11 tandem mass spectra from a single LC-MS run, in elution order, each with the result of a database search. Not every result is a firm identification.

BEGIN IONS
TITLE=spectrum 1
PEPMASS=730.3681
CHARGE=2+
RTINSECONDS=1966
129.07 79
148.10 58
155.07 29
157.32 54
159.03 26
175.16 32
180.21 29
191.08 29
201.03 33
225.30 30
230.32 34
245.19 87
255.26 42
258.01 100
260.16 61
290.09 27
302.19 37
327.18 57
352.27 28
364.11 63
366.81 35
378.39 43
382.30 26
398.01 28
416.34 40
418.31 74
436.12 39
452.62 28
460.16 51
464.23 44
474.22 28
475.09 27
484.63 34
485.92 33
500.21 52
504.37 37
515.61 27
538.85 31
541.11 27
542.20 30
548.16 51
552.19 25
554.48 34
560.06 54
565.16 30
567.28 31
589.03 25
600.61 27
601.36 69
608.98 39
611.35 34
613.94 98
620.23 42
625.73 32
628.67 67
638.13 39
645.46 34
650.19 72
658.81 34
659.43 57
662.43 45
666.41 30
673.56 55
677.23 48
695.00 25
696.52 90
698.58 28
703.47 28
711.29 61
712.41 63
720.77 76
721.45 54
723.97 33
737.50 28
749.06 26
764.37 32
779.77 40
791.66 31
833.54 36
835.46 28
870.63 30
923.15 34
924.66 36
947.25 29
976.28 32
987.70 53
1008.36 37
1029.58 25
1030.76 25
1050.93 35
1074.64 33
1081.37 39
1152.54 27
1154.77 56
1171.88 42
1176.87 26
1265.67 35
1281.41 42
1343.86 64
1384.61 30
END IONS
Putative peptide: VGTAGSYQEGVHVR (fairly high)
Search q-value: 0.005
Taxon: Deinococcus radiodurans
Order not fixed by the main ion series: V1-G2, T3-G5, Y7-Q8, G10-V13
Explained peaks: y6 at 696.52, parent-H2O(2+) at 721.45, b2 at 157.32, y8 at 987.70, a3 at 230.32, y9 at 1074.64, b8 at 764.37, y1 at 175.16, y5 at 567.28

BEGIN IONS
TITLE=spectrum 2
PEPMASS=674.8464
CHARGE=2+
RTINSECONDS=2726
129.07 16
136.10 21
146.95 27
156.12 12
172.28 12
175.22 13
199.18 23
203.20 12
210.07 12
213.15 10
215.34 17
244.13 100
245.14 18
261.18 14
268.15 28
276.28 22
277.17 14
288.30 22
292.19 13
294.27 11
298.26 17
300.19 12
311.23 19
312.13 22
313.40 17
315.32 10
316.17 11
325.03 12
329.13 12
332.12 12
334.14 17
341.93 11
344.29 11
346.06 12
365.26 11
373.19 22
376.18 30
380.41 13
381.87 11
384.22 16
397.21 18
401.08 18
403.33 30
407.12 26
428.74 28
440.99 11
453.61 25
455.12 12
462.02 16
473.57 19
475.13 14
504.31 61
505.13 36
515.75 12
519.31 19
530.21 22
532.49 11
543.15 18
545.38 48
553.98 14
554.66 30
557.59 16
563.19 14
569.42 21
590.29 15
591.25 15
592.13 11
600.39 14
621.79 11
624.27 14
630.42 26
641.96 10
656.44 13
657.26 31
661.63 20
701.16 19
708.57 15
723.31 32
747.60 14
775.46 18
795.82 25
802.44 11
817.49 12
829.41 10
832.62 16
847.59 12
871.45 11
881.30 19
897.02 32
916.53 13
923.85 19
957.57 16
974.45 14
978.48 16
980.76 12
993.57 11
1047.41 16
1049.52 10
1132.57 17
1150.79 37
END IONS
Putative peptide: VVLNQSYGPDTR (high)
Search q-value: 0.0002
Taxon: Deinococcus radiodurans
Order not fixed by the main ion series: N4-Q5, G8-D10
Explained peaks: y5 at 545.38, y10 at 1150.79, b5 at 554.66, b2 at 199.18, b3 at 312.13, y2 at 276.28, imm. Y at 136.10, y6 at 708.57, y1 at 175.22, b3-H2O at 294.27

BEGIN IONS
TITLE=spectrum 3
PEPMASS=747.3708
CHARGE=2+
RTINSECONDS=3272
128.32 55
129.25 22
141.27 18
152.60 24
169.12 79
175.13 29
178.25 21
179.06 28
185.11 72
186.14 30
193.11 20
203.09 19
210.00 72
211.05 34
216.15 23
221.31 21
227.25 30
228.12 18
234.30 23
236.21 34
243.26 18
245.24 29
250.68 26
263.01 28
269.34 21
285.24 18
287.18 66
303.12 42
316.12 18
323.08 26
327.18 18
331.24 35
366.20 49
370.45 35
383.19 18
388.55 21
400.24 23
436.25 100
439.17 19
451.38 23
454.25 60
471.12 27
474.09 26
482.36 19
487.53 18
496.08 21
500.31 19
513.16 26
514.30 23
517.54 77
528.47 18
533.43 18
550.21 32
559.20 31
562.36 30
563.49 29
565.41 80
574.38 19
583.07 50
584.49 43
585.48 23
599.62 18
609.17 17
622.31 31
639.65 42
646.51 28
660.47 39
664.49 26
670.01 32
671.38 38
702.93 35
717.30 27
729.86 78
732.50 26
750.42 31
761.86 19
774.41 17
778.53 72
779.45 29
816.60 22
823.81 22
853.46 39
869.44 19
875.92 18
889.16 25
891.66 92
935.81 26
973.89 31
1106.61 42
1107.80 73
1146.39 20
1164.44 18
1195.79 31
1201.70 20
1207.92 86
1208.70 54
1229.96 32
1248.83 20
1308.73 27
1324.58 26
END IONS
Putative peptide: ANTTTNLNVEFNR (high)
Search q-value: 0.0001
Taxon: Deinococcus radiodurans
Order not fixed by the main ion series: A1-N2, T5-N6, F11-N12
Explained peaks: y3 at 436.25, y7 at 891.66, y10 at 1207.92, y4 at 565.41, b2-NH3 at 169.12, y6 at 778.53, b3 at 287.18, y9 at 1106.61, y6+i at 779.45, y1 at 175.13, y11 at 1308.73, y5 at 664.49, b3-H2O at 269.34, b4 at 388.55

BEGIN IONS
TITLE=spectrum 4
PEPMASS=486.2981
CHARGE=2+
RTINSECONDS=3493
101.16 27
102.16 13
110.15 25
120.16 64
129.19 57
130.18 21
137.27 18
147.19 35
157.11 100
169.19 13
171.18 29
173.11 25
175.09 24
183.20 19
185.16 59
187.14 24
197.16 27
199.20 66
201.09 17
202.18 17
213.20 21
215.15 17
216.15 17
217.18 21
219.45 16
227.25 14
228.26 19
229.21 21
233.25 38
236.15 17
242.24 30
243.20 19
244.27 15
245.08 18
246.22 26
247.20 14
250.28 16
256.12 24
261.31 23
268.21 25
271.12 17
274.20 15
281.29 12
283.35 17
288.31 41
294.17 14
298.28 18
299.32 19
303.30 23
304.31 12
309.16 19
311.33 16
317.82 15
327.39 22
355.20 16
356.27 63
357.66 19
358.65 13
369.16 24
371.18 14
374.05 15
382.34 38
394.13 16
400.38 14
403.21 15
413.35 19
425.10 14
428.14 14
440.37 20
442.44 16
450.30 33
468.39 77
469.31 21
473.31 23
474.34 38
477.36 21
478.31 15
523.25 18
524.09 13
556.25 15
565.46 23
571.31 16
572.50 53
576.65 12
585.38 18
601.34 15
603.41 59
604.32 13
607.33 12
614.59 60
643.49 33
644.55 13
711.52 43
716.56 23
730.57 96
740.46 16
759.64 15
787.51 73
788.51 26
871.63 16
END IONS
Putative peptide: GALSAVGIGVK (high)
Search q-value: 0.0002
Taxon: Deinococcus radiodurans
Order not fixed by the main ion series: G1-A2, G7-I8
Explained peaks: y8 at 730.57, b2 at 129.19, y6 at 572.50, b5-H2O at 382.34, y1 at 147.19, y7 at 643.49, b3 at 242.24, a2 at 101.16, y2 at 246.22, y5 at 473.31, y3 at 303.30, y2-NH3 at 229.21, parent-H2O(2+) at 477.36, y2-H2O at 228.26, b4-H2O at 311.33, b5 at 400.38, y7+i at 644.55

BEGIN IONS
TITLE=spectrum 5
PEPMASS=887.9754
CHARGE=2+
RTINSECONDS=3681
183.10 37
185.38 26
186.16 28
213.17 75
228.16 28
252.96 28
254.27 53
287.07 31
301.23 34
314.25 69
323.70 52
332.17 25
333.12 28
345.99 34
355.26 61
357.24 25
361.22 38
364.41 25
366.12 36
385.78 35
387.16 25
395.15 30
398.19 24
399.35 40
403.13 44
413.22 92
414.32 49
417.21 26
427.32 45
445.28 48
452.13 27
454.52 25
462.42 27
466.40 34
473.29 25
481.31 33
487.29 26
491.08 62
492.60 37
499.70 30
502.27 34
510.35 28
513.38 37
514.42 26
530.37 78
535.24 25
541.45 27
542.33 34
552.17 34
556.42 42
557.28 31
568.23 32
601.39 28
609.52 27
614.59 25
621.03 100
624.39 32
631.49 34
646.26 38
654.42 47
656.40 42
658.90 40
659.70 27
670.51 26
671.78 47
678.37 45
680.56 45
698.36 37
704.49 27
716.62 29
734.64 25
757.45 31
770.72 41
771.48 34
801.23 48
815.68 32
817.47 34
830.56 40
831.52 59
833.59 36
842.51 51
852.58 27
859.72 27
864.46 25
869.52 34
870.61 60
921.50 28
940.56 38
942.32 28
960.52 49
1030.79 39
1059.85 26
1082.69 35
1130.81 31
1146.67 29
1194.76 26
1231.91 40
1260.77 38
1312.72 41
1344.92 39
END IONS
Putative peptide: VTETLTAVEVTTPATNK (high)
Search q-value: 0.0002
Taxon: Deinococcus radiodurans
Order not fixed by the main ion series: V1-T4, V10-T11, P13-K17
Explained peaks: b4-H2O at 413.22, y5 at 530.37, y8 at 831.52, y9 at 960.52, y12 at 1231.91, y13 at 1344.92, y6 at 631.49, y11 at 1130.81, b7 at 716.62, y10 at 1059.85

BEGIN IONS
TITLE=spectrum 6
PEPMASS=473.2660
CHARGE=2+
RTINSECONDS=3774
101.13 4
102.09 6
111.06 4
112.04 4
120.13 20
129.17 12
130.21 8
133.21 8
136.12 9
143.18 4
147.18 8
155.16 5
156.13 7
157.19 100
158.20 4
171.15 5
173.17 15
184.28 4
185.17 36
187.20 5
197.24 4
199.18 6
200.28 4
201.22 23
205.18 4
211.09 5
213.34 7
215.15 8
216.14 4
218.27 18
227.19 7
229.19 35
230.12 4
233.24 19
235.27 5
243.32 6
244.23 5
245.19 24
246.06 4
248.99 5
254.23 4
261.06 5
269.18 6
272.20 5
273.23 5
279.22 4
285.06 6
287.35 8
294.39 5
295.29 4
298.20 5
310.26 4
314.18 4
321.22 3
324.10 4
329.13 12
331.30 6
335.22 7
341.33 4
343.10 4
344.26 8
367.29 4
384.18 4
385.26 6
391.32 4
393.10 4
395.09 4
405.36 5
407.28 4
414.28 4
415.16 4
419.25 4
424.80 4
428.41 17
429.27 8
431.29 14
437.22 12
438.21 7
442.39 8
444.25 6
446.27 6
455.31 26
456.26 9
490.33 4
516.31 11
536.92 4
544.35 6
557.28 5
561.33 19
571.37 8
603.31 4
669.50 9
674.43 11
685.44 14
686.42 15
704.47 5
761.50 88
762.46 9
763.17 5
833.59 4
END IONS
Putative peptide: ALSLDDIAK (high)
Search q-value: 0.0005
Taxon: Deinococcus radiodurans
Order not fixed by the main ion series: A1-L2
Explained peaks: a2 at 157.19, y7 at 761.50, b2 at 185.17, y2-NH3 at 201.22, y5 at 561.33, y2 at 218.27, y1-H2O at 129.17, y6 at 674.43, y7+i at 762.46, y1 at 147.18, b4 at 385.26, y5-NH3 at 544.35, y3 at 331.30, y4 at 446.27, b3 at 272.20, b3-H2O at 254.23, b4-H2O at 367.29

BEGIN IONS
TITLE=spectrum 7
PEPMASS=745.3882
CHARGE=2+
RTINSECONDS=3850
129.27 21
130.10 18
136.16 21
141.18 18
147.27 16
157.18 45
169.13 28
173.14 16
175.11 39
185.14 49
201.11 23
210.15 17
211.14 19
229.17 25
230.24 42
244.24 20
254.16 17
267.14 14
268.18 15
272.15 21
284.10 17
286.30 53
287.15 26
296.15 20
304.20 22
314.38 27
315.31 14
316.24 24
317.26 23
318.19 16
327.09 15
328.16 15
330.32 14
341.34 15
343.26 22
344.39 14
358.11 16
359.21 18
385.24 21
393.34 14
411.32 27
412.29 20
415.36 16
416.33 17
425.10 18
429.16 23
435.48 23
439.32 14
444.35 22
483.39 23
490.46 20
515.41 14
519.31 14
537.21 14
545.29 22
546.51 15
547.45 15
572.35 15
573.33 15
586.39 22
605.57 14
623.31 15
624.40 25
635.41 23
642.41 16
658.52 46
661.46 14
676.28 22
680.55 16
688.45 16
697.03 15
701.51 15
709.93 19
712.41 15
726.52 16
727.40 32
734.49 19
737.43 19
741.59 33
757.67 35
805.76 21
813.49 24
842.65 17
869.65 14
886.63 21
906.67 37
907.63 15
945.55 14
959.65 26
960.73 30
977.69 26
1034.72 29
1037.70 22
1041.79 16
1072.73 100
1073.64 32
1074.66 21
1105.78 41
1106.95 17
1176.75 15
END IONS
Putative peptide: IAEAAGATAVM[+15.9949]ALER (high)
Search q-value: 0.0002
Taxon: Deinococcus radiodurans
Order not fixed by the main ion series: I1-A2, T8-A9, M11-L13
Explained peaks: a3 at 286.30, b2 at 185.14, a2 or y1-H2O at 157.18, y11 at 1105.78, y1 at 175.11, y8 at 906.67, y10 at 1034.72, b3 at 314.38, y9-H2O at 959.65, y9 at 977.69, y5 at 635.41, y2 at 304.20, b4 at 385.24, y6 at 734.49, y11+i at 1106.95, y8+i at 907.63, y12 at 1176.75

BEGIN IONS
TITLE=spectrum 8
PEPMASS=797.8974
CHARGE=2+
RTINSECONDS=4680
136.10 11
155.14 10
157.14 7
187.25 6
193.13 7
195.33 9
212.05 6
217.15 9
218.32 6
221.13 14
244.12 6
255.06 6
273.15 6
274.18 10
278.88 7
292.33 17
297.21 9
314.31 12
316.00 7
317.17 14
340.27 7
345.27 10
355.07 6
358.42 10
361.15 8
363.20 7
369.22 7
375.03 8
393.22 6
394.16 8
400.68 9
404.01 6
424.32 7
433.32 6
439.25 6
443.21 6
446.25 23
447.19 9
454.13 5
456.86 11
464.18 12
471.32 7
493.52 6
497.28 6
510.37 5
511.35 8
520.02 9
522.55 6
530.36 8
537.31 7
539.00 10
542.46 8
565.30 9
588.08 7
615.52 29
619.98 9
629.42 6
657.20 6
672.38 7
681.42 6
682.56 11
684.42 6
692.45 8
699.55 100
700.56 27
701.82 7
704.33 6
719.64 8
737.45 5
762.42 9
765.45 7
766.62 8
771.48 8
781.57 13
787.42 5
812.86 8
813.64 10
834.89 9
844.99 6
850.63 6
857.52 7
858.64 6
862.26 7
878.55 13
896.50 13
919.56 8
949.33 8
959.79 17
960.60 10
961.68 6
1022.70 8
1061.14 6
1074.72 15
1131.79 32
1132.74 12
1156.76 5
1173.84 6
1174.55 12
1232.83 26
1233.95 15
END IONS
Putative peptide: FGSATGDFIPLQGER (high)
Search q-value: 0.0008
Taxon: Deinococcus radiodurans
Order not fixed by the main ion series: F1-S3, F8-I9, P10-R15
Explained peaks: y6 at 699.55, y10 at 1131.79, y6+i at 700.56, y11 at 1232.83, y8 at 959.79, b3 at 292.33, y11+i at 1233.95, y9 at 1074.72, b9-H2O at 878.55, b9 at 896.50, y10+i at 1132.74, y6-NH3 at 682.56, b4-H2O at 345.27, y8+i at 960.60, b8-H2O at 765.45, b4 at 363.20, b2-H2O at 187.25

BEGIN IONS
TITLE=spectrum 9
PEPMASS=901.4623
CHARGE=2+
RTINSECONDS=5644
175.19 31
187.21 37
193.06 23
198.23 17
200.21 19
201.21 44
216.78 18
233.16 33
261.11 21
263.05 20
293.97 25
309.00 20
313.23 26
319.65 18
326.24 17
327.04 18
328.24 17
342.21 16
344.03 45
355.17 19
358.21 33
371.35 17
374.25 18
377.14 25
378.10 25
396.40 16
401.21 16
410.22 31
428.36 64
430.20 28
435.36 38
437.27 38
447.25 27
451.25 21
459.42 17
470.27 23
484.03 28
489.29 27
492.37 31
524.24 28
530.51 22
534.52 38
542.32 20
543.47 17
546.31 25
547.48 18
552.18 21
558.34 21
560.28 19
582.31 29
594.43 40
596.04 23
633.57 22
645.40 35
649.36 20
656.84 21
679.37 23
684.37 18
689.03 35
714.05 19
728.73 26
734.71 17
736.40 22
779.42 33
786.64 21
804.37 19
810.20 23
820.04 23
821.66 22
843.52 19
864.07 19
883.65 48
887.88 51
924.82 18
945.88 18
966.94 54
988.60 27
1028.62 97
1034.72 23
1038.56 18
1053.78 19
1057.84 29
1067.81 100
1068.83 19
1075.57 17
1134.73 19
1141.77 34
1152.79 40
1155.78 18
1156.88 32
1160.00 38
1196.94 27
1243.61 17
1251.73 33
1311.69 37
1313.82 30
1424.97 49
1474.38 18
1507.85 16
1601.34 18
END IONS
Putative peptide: VMM[+15.9949]IDEPAILDQAIAR (medium); alternatively VM[+15.9949]MIDEPAILDQAIAR (very low)
The doubt is over which residue is modified.
Explained peaks for the leading candidate: y10 at 1067.81, y13 at 1424.97, y10(2+) at 534.52, y12 at 1311.69, y1 at 175.19, y4 at 430.20, y11 at 1196.94, b3 at 378.10, y7 at 786.64, y5 at 558.34, a7 at 804.37, y10+i at 1068.83

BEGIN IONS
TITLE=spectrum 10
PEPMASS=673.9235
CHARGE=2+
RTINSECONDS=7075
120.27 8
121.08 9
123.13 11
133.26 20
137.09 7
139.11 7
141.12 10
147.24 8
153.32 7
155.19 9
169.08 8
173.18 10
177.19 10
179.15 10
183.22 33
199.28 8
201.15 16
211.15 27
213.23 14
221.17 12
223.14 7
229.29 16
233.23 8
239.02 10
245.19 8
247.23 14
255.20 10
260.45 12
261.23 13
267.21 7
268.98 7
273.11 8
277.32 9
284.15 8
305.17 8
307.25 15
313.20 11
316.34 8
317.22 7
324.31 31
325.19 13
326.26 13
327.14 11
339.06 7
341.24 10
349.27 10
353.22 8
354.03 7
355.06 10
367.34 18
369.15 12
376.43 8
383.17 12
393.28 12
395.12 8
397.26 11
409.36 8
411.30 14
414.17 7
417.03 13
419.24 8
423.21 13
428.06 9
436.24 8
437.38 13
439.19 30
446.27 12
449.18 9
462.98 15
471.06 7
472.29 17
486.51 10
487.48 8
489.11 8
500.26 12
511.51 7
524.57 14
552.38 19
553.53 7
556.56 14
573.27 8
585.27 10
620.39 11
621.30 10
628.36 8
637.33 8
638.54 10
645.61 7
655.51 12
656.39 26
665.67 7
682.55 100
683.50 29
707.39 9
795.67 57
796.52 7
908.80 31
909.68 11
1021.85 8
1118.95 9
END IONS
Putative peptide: DLPILLPIPSLR (high)
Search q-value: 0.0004
Taxon: Deinococcus radiodurans
Order not fixed by the main ion series: D1-L2, P9-R12
Explained peaks: y6 at 682.55, y7 at 795.67, y8 at 908.80, b4 at 439.19, y6+i at 683.50, b2-H2O at 211.15, b5 at 552.38, y4 at 472.29, b2 at 229.29, a2 at 201.15, a4 at 411.30, b3 at 326.26, y8+i at 909.68, y5 at 585.27, y10 at 1118.95, y9 at 1021.85, y7+i at 796.52, b5+i at 553.53, y9(2+) at 511.51

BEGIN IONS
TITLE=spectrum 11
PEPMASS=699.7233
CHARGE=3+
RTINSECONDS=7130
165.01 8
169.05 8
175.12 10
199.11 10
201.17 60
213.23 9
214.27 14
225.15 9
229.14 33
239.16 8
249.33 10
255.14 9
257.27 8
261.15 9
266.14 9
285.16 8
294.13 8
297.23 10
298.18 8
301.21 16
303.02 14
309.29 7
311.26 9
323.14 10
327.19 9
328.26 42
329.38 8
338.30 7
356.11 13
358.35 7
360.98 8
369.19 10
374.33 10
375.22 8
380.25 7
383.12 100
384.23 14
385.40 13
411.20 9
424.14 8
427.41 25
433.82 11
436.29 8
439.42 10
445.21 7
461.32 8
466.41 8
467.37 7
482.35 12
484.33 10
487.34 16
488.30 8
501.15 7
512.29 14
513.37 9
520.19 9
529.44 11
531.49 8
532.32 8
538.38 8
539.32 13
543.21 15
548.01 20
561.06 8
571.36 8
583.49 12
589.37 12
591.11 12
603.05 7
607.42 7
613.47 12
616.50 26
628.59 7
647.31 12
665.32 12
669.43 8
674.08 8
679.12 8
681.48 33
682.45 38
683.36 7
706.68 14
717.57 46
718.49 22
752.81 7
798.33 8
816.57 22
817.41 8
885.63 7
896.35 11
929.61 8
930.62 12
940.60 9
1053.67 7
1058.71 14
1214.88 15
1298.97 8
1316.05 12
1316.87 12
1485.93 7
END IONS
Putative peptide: DIVVGGAGLTGVELVTELAQR (high)
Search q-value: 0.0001
Taxon: Deinococcus radiodurans
Order not fixed by the main ion series: D1-I2, G6-A7, L9-T10, A19-Q20
Explained peaks: a2 at 201.17, y6 at 717.57, b3 at 328.26, b2 at 229.14, y5 at 616.50, b4 at 427.41, y6+i at 718.49, y7 at 816.57, y4 at 487.34, y11 at 1214.88, y9 at 1058.71, y1 at 175.12, y3 at 374.33, b5 at 484.33, b11 at 940.60, b5-H2O at 466.41, b8 at 669.43, y8 at 929.61, y7+i at 817.41, y14 at 1485.93, y18(2+) at 885.63

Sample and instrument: Cleaved with trypsin. Fragmentation: HCD. Fragment tolerance: 0.5 m/z.